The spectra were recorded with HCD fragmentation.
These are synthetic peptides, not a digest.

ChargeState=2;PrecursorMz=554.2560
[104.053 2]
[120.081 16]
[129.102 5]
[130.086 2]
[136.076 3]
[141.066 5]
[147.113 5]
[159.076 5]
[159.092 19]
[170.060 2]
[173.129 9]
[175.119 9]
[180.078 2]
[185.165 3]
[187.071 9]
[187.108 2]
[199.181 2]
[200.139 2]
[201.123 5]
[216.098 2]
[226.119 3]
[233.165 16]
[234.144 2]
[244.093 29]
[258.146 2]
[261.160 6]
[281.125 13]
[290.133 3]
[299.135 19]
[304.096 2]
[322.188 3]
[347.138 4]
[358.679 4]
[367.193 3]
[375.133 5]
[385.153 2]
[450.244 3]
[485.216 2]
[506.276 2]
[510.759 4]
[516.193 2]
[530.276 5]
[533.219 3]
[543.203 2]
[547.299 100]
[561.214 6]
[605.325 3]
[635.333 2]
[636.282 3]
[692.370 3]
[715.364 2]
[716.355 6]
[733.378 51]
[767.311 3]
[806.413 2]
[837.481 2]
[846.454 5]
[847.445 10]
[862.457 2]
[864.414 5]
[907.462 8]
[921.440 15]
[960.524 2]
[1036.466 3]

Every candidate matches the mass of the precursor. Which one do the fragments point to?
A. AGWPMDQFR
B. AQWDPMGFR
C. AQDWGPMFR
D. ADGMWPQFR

Choose D, ADGMWPQFR. b and y ions that find a matching peak: 4 for A, 3 for B, 3 for C and 13 for D.

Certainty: 99%
Fragment annotation: 175.119 is y1; 322.188 is y2; 450.244 is y3; 547.299 is y4; 733.378 is y5; 367.193 is y5^2+; 864.414 is y6; 921.440 is y7; 1036.466 is y8; 187.071 is b2; 244.093 is b3; 375.133 is b4; 561.214 is b5; 530.276 is y4-17; 716.355 is y5-17; 358.679 is y5-17^2+; 543.203 is b5-18; 159.076 is a2; 216.098 is a3; 347.138 is a4; 533.219 is a5; 226.119 is int PQ; 304.096 is int DGM; 104.053 is immonium M; 120.081 is immonium F; 159.092 is immonium W